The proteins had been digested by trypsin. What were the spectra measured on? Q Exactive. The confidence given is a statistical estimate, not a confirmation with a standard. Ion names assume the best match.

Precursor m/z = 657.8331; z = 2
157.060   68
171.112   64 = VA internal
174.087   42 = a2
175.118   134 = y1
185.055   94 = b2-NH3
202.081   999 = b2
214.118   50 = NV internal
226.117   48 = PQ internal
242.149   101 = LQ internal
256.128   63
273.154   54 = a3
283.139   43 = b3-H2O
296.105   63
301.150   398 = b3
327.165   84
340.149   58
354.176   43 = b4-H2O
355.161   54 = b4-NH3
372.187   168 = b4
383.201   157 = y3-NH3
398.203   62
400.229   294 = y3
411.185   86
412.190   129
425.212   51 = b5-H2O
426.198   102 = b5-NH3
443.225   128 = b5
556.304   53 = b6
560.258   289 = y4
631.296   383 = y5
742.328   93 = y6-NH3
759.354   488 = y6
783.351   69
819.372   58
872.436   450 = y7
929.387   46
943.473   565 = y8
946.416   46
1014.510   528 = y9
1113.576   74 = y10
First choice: SNVAALQAC[Carbamidomethyl]PQR, 99%
Precursor error: +0.5 ppm | Share of listed intensity explained: 88% | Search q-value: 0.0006